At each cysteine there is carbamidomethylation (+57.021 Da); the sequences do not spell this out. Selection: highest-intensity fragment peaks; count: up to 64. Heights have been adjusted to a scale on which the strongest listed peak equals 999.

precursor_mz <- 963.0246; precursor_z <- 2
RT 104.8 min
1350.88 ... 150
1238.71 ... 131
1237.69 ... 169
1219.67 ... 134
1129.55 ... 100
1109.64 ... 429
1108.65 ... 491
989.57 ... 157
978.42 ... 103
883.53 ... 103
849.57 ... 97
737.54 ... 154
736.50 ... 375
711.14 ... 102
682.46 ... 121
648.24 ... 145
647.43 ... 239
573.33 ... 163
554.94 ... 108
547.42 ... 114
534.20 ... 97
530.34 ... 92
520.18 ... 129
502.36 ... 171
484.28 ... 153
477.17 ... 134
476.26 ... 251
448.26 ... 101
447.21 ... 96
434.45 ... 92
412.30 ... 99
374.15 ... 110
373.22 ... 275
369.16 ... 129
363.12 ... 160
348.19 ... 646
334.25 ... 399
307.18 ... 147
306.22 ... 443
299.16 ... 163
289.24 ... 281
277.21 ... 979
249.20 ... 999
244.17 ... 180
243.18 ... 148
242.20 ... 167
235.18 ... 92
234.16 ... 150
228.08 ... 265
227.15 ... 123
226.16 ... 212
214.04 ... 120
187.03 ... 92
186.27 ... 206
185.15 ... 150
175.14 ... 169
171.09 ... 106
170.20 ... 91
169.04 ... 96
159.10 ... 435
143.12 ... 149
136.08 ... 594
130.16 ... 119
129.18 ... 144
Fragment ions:
| m/z | ion |
|---|---|
| 129.18 | y_1-H2O |
| 242.20 | y_2-H2O |
| 249.20 | a_2 |
| 277.21 | b_2 |
| 348.19 | b_3 |
| 373.22 | y_3 |
| 447.21 | b_4 |
| 476.26 | a_5 |
| 502.36 | y_4 |
| 547.42 | a_6 |
| 554.94 | y_9++ |
| 573.33 | y_5 |
| 736.50 | y_6 |
| 737.54 | y_6 13C |
| 883.53 | y_7 |
| 1108.65 | y_9 |
| 1109.64 | y_9 13C |
| 1219.67 | y_10-H2O |
| 1237.69 | y_10 |
| 1238.71 | y_10 13C |
| 1350.88 | y_11 |
Ranked matches:
#1 YIAVGAIEPQFYAELLK: 0.99
PTMs: none
Chemical formula: C93H141N19O25
Calculated monoisotopic mass: 1924.0346 Da
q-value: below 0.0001
Source protein: Alpha-methylacyl-CoA racemase (MSMEI_5050, I7GEX0)
Species: Mycolicibacterium smegmatis

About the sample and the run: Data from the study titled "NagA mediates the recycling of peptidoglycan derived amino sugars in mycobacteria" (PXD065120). This one is from Mycolicibacterium smegmatis. Recorded for this sample: material: whole cells; medium: Middlebrook 7H9; time: mid-exponential phase (OD600 0.8); genotype: wild type. Peptides were produced with trypsin as the protease. Analysis was carried out on Orbitrap Fusion. Fragment m/z values are accurate only to about 0.5.